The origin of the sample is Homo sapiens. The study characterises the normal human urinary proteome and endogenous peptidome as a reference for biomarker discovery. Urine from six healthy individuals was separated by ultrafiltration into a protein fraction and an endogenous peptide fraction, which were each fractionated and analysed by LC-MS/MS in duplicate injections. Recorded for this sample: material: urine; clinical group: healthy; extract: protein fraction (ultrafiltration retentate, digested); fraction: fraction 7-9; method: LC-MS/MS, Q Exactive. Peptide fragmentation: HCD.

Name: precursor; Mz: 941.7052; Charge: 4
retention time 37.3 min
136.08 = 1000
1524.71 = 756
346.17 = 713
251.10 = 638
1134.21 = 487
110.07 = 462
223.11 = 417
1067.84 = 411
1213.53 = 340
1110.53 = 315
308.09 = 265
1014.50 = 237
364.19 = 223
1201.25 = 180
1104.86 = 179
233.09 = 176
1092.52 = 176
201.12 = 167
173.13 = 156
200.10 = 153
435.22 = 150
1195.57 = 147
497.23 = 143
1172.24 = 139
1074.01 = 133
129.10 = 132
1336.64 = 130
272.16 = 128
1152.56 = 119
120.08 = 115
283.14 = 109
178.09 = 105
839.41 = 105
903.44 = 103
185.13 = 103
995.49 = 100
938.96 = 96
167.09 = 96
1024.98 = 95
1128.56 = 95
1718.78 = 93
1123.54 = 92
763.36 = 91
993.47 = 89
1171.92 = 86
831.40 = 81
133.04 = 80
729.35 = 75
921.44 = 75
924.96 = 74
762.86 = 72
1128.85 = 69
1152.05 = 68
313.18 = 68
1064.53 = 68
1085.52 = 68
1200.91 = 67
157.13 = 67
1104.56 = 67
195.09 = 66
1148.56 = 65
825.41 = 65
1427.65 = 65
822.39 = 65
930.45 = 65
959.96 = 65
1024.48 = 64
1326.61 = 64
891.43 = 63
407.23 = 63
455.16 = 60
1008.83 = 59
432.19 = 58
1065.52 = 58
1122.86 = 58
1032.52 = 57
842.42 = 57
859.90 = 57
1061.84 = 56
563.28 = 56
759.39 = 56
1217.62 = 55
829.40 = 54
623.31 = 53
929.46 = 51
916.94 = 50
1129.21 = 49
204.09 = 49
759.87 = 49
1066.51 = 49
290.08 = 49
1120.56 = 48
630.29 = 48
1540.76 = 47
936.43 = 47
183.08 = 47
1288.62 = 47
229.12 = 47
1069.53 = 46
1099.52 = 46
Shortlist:
1. YSIAQC[+57.0215]GGRVPGQSGVVESIGHPTLPYRDNLFC[+57.0215]E [very high]
Modifications: carbamidomethylation on C6 and carbamidomethylation on C33
Theoretical neutral mass: 3762.7883 Da
Precursor mass error: +0.9 ppm
Bonds covered: 23 of 33
Protein's organism: Homo sapiens
Labelled peaks: 110.07 -> immonium H, 120.08 -> immonium F, 133.04 -> immonium C(cam), 136.08 -> immonium Y, 157.13 -> int. IA-CO, 167.09 -> int. GH-CO, 173.13 -> int. SI-CO, 185.13 -> int. IA, 195.09 -> int. GH, 200.10 -> int. AQ, 201.12 -> int. SI, 223.11 -> a2+, 229.12 -> int. VE, 233.09 -> b2-H2O+, 251.10 -> b2+, 272.16 -> int. SIA, 283.14 -> int. PGQ, 290.08 -> y2-H2O+, 308.09 -> y2+, 313.18 -> int. IAQ, 346.17 -> b3-H2O+, 364.19 -> b3+, 407.23 -> a4+, 435.22 -> b4+, 455.16 -> y3+, 497.23 -> b9++, 563.28 -> b5+, 762.86 -> y12++, 763.36 -> y12++ 13C, 822.39 -> y13-H2O++, 831.40 -> y13++, 859.90 -> y14++, 891.43 -> y24+++, 959.96 -> y16++, 995.49 -> y27+++, 1014.50 -> y28+++, 1024.48 -> y17++, 1024.98 -> y17++ 13C, 1064.53 -> a10+, 1067.84 -> y29+++, 1074.01 -> y18++, 1092.52 -> b10+, 1110.53 -> y30+++, 1120.56 -> b22++, 1123.54 -> y19++, 1134.21 -> y31+++, 1152.05 -> y20++, 1152.56 -> y20++ 13C, 1195.57 -> y21++, 1200.91 -> y33+++, 1201.25 -> y33+++ 13C, 1213.53 -> y9+, 1326.61 -> y10+, 1336.64 -> y24++, 1427.65 -> y11+, 1524.71 -> y12+, 1718.78 -> y14+